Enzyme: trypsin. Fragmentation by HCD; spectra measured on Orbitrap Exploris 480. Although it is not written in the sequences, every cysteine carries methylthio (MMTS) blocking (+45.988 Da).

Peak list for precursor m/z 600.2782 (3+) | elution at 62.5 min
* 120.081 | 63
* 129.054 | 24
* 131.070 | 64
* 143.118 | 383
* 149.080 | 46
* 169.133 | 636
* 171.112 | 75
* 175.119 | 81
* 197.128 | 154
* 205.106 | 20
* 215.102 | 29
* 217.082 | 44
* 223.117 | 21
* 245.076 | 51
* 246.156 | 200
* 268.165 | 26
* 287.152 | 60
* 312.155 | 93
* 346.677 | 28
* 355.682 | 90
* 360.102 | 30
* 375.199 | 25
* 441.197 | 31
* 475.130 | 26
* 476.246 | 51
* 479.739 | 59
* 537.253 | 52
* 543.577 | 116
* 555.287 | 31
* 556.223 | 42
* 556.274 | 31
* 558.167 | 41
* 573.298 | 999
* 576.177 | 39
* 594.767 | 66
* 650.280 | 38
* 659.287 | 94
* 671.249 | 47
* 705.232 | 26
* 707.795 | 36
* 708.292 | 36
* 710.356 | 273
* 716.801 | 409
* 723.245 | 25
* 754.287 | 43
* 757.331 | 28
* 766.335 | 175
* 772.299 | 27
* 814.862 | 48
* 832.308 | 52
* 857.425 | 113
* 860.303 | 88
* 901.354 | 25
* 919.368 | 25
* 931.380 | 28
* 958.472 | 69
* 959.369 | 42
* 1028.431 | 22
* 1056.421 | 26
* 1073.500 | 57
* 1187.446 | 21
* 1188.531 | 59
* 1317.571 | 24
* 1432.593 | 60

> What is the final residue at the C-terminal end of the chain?
R, that is, arginine.

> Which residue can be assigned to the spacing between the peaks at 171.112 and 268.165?
A difference of 97.053 is observed; it matches proline (P), residue mass 97.053.

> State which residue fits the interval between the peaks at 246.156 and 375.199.
For a gap of 129.043, the match is glutamate (E), with residue mass 129.043.

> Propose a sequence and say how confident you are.
GLPVDEDDTFHPTEAR - 99%

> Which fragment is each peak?
120.081 -> F immonium; 143.118 -> a2; 169.133 -> internal-PV-CO; 171.112 -> b2; 175.119 -> y1; 197.128 -> internal-PV; 215.102 -> internal-VD; 217.082 -> internal-DT; 245.076 -> internal-DE; 246.156 -> y2; 268.165 -> b3; 287.152 -> y5++; 312.155 -> internal-PVD; 346.677 -> y6-H2O++; 355.682 -> y6++; 360.102 -> internal-DED; 375.199 -> y3; 441.197 -> internal-PVDE; 475.130 -> internal-DEDD; 476.246 -> y4; 479.739 -> y8++; 537.253 -> y9++; 543.577 -> y14+++; 555.287 -> y5-H2O; 556.223 -> internal-PVDED; 556.274 -> y5-NH3; 573.298 -> y5; 594.767 -> y10++; 650.280 -> y11-H2O++; 659.287 -> y11++; 671.249 -> internal-PVDEDD; 707.795 -> y12-H2O++; 708.292 -> y12-NH3++; 710.356 -> y6; 716.801 -> y12++; 757.331 -> y13-H2O++; 766.335 -> y13++; 814.862 -> y14++; 857.425 -> y7; 958.472 -> y8; 1073.500 -> y9; 1188.531 -> y10; 1317.571 -> y11; 1432.593 -> y12